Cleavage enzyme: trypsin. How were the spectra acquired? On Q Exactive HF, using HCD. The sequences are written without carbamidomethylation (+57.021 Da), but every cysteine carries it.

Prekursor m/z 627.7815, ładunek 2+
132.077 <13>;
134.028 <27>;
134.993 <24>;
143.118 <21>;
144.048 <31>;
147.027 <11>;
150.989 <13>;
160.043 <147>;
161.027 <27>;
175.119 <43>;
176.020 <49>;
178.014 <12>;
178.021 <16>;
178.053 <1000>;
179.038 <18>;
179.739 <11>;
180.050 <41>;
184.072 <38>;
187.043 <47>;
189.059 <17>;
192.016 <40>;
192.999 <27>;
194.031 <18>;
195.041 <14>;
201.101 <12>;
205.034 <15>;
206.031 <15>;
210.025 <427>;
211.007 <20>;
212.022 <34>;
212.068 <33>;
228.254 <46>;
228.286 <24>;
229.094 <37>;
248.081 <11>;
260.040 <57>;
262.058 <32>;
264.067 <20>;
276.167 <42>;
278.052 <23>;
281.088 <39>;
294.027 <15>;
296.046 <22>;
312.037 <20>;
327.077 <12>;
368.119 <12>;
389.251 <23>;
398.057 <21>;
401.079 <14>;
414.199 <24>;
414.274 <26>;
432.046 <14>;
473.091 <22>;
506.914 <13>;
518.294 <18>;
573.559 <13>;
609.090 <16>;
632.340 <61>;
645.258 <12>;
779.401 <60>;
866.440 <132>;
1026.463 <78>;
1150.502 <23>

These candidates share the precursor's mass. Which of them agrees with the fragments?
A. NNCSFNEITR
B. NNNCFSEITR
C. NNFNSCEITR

A. Matching b and y ions: 9 for A, 6 for B and 6 for C.

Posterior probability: 99%
Fragment matches: {"y_1": 175.119, "y_2": 276.167, "y_3": 389.251, "y_4": 518.294, "y_5": 632.340, "y_6": 779.401, "y_7": 866.440, "y_8": 1026.463, "b_2": 229.094, "b_2-NH3": 212.068, "a_2": 201.101}